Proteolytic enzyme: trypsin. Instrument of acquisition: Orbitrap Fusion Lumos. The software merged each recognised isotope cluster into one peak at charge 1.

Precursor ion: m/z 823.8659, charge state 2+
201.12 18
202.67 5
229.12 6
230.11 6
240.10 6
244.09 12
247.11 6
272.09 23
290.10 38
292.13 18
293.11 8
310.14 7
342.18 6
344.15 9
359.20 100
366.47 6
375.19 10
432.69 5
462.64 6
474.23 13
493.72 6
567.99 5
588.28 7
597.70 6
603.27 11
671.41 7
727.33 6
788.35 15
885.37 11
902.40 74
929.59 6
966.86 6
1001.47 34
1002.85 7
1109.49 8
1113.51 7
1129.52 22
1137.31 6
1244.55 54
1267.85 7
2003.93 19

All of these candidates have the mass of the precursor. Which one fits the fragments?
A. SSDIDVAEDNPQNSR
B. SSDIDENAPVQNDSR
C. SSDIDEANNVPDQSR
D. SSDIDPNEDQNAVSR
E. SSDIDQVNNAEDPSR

E = SSDIDQVNNAEDPSR. b and y ions matched: 3 for A, 3 for B, 3 for C, 3 for D and 9 for E.

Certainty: high, 99%
Fragment ions: {"y3": 359.20, "y8": 902.40, "y11": 1244.55, "b3": 290.10, "y9": 1001.47, "b3-H2O": 272.09, "y10": 1129.52, "internal-DI-CO": 201.12, "y7": 788.35, "y4": 474.23, "internal-DQ": 244.09, "y8-NH3": 885.37, "y5": 603.27, "internal-DID": 344.15, "y3-NH3": 342.18, "internal-DI": 229.12}